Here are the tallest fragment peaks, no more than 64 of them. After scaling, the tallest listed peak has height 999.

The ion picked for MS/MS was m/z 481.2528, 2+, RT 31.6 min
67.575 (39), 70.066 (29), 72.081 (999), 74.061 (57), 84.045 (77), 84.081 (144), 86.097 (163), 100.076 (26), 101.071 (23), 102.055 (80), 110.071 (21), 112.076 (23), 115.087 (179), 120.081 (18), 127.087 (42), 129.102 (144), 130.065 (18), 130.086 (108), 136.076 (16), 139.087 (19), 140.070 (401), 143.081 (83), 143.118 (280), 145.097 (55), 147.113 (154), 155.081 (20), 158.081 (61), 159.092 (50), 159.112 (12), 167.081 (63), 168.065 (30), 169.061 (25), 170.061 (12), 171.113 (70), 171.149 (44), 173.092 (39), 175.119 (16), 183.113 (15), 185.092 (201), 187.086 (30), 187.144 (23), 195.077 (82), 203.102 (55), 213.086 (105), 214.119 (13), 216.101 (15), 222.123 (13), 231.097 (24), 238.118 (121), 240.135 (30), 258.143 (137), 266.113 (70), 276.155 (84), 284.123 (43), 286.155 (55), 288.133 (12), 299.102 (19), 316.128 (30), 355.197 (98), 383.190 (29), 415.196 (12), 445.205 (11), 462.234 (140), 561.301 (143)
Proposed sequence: ETAVVWEK
Confidence: 99%
Modifications: none
Monoisotopic mass: 960.4916 Da
Precursor error: -0.6 ppm
Protein: Glycerol kinase (glpK, A0A0B6AVH6)
Location: 83-90
Stretches of unproven order: E1-T2, A3-V4
Marked peaks: {"72.081": "imm(V)", "74.061": "imm(T)", "84.045": "imm(E-H2O)", "84.081": "imm(K-NH3)", "102.055": "a1", "129.102": "y1-H2O", "130.086": "y1-NH3", "143.118": "int AV-CO", "145.097": "int TA-CO", "147.113": "y1", "155.081": "int TA-H2O", "159.092": "imm(W)", "171.113": "int AV", "173.092": "int TA", "203.102": "a2", "213.086": "b2-H2O", "231.097": "b2", "258.143": "y2-H2O", "276.155": "y2", "284.123": "b3-H2O", "286.155": "int VW", "288.133": "int WE-CO", "316.128": "int WE", "383.190": "b4-H2O", "415.196": "int VWE", "445.205": "y3-NH3", "462.234": "y3", "561.301": "y4"}

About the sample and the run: Biological source: Priestia megaterium NBRC 15308 = ATCC 14581. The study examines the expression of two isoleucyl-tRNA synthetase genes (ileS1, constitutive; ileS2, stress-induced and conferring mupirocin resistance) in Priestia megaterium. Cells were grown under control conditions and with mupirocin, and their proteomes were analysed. Conditions of this sample: strain: NBRC 15308 (ATCC 14581). The proteins had been digested by trypsin. Measurements were performed with Q Exactive as the instrument.